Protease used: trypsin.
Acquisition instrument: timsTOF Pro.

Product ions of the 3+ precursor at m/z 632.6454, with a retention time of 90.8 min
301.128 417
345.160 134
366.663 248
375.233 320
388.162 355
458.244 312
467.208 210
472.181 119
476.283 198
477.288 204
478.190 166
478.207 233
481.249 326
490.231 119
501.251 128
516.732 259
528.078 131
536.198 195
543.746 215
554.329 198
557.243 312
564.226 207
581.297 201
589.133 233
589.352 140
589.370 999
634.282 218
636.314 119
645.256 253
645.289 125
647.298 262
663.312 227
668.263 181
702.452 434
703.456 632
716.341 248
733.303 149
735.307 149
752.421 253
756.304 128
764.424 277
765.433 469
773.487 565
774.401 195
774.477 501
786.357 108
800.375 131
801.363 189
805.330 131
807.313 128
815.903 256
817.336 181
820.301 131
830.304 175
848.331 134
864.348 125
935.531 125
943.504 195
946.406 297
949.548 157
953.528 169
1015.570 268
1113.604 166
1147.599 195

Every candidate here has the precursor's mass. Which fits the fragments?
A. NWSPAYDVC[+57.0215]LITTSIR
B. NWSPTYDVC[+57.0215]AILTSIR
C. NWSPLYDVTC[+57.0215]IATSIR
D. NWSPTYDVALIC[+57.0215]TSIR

(B)

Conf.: 99%
Annotation: y3+ at 375.233, y4+ at 476.283, y5+ at 589.370, y6+ at 702.452, y7+ at 773.487, y10+ at 1147.599, b2+ at 301.128, b3+ at 388.162, b7+ at 864.348, y9-NH3+ at 1015.570, b4-H2O+ at 467.208, b8-NH3+ at 946.406, int(C[+57.0215]AI) at 345.160, int(C[+57.0215]AIL) at 458.244